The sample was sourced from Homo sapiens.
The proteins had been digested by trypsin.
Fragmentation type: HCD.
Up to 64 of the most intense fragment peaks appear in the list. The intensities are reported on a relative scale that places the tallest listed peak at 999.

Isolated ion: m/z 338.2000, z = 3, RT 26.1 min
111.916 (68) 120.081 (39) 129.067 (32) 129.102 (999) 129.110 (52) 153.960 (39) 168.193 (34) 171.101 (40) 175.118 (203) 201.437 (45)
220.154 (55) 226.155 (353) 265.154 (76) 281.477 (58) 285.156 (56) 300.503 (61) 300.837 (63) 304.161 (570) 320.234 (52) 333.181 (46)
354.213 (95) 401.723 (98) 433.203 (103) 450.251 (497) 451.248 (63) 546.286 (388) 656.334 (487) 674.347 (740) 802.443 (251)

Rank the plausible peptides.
{"LPKQIEER": "90%"}

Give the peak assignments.
175.118 (y1), 304.161 (y2), 433.203 (y3), 546.286 (y4), 674.347 (y5), 802.443 (y6), 401.723 (y6++), 450.251 (y7++), 300.503 (y7+++), 656.334 (y5-H2O), 226.155 (PK internal), 354.213 (PKQ internal), 300.837 (y7+++ iso1)